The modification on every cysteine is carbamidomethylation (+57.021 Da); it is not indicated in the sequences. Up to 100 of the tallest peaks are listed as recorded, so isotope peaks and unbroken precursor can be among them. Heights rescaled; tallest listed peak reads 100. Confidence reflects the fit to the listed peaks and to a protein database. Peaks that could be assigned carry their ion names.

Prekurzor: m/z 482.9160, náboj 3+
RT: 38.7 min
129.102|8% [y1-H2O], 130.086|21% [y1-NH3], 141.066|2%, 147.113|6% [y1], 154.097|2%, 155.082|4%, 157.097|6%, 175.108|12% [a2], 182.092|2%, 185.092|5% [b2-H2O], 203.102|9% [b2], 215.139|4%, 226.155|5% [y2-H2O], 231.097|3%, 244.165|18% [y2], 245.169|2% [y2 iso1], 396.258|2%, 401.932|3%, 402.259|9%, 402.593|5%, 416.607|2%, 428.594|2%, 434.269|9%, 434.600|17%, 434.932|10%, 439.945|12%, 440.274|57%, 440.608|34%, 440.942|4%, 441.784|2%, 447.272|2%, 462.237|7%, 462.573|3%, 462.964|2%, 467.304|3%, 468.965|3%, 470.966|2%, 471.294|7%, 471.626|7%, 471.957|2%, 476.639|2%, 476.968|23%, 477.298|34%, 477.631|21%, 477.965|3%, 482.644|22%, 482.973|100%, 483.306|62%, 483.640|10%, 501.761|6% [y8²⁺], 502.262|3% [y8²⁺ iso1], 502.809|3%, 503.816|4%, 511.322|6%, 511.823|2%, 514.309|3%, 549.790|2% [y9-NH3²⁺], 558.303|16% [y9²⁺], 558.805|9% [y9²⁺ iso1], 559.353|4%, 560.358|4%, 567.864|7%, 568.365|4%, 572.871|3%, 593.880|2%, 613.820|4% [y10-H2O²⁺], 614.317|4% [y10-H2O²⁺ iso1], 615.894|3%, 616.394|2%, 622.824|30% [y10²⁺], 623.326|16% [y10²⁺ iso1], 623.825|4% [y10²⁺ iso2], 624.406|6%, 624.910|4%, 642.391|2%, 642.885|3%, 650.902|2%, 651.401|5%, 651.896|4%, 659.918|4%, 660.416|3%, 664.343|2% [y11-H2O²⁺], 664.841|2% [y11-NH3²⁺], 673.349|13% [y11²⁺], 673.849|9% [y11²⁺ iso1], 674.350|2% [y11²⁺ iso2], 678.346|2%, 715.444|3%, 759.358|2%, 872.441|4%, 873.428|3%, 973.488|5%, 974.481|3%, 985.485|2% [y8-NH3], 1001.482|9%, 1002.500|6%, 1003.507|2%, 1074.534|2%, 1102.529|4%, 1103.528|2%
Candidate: TTELNLRSCQPK, 99%
Modifications: only the fixed ones
Calculated monoisotopic mass: 1445.7297 Da
Precursor mass error: -2.4 ppm
Explained intensity: 25%
Observed mass: 1445.726 Da
Residues the ladder does not order: N5-Q10

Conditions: The peptides come from proteins digested with trypsin. How were the spectra acquired? On Orbitrap Exploris 480, using HCD.